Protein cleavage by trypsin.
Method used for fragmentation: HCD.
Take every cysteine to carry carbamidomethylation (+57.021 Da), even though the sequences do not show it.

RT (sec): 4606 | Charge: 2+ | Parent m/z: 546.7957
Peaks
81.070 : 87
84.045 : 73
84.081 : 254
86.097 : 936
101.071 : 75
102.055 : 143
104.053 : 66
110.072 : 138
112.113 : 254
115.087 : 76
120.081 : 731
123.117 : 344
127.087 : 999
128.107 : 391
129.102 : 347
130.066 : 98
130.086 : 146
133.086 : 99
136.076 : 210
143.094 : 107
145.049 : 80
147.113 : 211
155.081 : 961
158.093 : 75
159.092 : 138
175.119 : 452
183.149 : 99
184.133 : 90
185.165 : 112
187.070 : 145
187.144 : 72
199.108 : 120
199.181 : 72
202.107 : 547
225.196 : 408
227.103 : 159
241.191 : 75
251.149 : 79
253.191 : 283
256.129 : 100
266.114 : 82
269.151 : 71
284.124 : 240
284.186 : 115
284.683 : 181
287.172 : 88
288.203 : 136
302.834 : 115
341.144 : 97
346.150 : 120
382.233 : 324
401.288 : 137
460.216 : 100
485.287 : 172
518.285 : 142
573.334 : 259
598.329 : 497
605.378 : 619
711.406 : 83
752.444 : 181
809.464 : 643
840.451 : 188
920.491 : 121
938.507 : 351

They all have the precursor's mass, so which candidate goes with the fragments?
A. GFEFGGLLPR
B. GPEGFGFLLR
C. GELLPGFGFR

B, namely GPEGFGFLLR. Compare the matched b and y ions: 2 for A, 11 for B and 3 for C.

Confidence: 99%
Fragment annotation: 84.045 is imm. E-H2O | 86.097 is imm. L/I | 102.055 is imm. E | 120.081 is imm. F | 127.087 is a2+ | 155.081 is b2+ | 158.093 is y1-NH3+ | 175.119 is y1+ | 187.070 is internal EG | 199.108 is internal PE-CO | 227.103 is internal PE | 256.129 is a3+ | 266.114 is b3-H2O+ | 284.124 is b3+ | 288.203 is y2+ | 341.144 is b4+ | 401.288 is y3+ | 518.285 is y9++ | 605.378 is y5+ | 752.444 is y6+ | 809.464 is y7+ | 920.491 is y8-H2O+ | 938.507 is y8+